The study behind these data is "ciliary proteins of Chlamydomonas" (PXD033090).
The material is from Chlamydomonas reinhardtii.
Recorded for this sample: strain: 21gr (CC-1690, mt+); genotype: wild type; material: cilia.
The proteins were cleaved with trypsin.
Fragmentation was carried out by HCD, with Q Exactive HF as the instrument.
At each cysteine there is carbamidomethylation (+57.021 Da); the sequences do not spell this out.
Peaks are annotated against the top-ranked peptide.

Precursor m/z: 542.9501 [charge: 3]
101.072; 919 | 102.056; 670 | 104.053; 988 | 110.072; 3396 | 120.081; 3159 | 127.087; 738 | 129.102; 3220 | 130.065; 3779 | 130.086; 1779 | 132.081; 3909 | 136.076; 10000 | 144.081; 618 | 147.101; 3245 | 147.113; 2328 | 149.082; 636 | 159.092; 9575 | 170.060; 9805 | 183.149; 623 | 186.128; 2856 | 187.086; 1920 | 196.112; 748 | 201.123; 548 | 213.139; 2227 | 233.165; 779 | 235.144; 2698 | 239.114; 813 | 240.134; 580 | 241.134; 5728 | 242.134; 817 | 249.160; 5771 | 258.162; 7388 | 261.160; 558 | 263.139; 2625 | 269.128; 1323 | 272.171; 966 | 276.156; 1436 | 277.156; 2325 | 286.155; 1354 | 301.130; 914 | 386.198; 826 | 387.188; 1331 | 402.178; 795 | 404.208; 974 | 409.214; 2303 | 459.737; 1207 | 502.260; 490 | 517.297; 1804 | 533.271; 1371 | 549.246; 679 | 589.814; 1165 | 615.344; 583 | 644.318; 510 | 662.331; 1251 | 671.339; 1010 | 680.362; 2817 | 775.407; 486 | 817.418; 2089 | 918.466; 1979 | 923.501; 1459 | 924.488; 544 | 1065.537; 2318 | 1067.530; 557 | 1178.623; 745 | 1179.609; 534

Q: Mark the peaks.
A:
m/z 147.11: y1
m/z 276.16: y2
m/z 517.30: y4
m/z 680.36: y5
m/z 817.42: y6
m/z 409.21: y6++
m/z 918.47: y7
m/z 459.74: y7++
m/z 1065.54: y8
m/z 533.27: y8++
m/z 1178.62: y9
m/z 589.81: y9++
m/z 671.34: y10++
m/z 286.16: b2
m/z 129.10: y1-H2O
m/z 130.09: y1-NH3
m/z 387.19: y3-NH3
m/z 258.16: a2
m/z 233.17: LF-CO internal
m/z 235.14: VY-CO internal
m/z 239.11: TH internal
m/z 249.16: YL-CO internal
m/z 261.16: LF internal
m/z 263.14: VY internal
m/z 277.16: YL internal
m/z 301.13: HY internal
m/z 402.18: THY internal
m/z 549.25: FTHY internal
m/z 101.07: imm. Q
m/z 102.06: imm. E
m/z 110.07: imm. H
m/z 120.08: imm. F
m/z 136.08: imm. Y
m/z 159.09: imm. W

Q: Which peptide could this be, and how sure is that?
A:
#1 WVYLFTHYLQEK (99%)

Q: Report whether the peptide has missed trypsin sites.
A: Missed sites: 0.

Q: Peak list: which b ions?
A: b2.